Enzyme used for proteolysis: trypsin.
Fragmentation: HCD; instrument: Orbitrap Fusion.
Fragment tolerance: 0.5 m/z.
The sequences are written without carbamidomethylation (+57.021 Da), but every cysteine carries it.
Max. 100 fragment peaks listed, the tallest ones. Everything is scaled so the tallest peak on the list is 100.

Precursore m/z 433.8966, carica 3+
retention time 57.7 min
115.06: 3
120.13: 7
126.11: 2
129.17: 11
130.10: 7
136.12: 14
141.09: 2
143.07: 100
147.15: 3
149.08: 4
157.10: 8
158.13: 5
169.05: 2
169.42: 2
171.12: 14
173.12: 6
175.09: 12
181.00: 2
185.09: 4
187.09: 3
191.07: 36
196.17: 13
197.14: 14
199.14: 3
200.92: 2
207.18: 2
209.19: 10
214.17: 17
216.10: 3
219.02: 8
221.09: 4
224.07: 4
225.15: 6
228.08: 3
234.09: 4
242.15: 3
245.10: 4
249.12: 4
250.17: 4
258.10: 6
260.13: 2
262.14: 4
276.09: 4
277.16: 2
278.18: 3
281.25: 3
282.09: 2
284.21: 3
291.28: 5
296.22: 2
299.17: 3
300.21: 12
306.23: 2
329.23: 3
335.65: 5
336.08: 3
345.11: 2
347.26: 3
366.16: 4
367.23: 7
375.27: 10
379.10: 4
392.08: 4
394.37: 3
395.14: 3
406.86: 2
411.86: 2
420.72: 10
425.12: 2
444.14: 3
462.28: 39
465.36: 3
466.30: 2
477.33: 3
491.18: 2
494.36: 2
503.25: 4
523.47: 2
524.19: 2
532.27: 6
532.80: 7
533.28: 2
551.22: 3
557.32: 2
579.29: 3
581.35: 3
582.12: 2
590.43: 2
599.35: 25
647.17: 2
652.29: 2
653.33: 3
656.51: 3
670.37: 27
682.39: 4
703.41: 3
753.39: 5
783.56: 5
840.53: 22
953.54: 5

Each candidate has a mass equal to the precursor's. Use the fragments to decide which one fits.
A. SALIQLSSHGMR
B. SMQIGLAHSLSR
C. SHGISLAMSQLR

Selected: B, SMQIGLAHSLSR. The matched b and y ions number 4 for A, 16 for B and 6 for C.

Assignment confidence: 0.99
Matched peaks: 175.09 is y1, 191.07 is a2, 219.02 is b2, 262.14 is y2, 300.21 is y5 2+, 335.65 is y6 2+, 375.27 is y3, 420.72 is y8 2+, 462.28 is y4, 477.33 is y9 2+, 581.35 is y5-H2O, 599.35 is y5, 670.37 is y6, 840.53 is y8, 953.54 is y9